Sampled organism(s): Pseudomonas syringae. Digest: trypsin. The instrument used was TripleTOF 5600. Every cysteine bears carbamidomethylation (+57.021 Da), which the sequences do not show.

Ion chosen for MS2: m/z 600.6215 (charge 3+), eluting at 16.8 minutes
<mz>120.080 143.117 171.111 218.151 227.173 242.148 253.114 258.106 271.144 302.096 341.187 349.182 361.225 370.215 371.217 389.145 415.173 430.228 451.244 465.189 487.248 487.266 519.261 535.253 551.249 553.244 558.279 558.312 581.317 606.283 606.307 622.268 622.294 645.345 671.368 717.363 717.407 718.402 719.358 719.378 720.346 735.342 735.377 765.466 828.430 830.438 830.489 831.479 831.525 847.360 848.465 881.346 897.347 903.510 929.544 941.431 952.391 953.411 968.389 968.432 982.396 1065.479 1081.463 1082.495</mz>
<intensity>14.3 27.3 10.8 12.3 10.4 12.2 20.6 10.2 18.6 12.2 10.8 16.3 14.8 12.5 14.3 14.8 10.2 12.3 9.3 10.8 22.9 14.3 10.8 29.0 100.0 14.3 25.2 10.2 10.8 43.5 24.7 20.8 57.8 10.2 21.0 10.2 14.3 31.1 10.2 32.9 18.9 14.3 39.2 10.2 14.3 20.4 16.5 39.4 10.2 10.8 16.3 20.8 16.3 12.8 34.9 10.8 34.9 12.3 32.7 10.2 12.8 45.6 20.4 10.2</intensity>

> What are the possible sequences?
AVAFMMDDALLAGEM[Oxidation]AK (firm, 98%)

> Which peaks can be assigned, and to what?
551.249: y5, 622.294: y6, 1065.479: b10, 735.377: y7, 952.391: b9, 143.117: a2, 881.346: b8, 830.438: y8-18, 848.465: y8, 120.080: Imm-F, 218.151: y2, 430.228: y4-64, 242.148: b3, 302.096: internal-DDA, 171.111: b2, 717.363: y7-18, 451.244: y9-18^2

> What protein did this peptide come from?
L-glutamate-binding protein /L-aspartate-binding protein (SAMN05444065_101401, A0AB38BN70), residues 197 to 213 (shared; other genes: 9).

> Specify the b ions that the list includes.
b2, b3, b8, b9 and b10.